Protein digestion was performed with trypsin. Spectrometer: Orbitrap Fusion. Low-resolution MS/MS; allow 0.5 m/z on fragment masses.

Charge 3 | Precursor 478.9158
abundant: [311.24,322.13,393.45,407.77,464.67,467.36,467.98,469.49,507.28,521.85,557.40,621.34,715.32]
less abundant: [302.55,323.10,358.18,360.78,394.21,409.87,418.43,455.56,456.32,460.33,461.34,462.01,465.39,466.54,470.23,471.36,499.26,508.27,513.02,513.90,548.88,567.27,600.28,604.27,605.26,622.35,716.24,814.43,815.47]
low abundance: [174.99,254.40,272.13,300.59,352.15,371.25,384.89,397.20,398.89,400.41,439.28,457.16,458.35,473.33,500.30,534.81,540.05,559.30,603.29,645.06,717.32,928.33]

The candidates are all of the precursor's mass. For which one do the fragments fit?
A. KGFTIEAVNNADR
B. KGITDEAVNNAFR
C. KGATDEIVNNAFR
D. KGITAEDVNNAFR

Selected: D, KGITAEDVNNAFR.

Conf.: 99%
Ions assigned: 174.99 [y1], 254.40 [y4^2+], 300.59 [b6^2+], 311.24 [y5^2+], 322.13 [y2], 358.18 [b7^2+], 360.78 [y6^2+], 398.89 [b8-H2O^2+], 400.41 [b4], 407.77 [b8^2+], 418.43 [y7^2+], 464.67 [b9^2+], 507.28 [y4], 508.27 [y4 isotope], 521.85 [b10^2+], 557.40 [b11^2+], 600.28 [b6], 603.29 [y5-H2O], 621.34 [y5], 622.35 [y5 isotope], 715.32 [b7], 716.24 [b7 isotope], 814.43 [b8], 815.47 [b8 isotope], 928.33 [b9]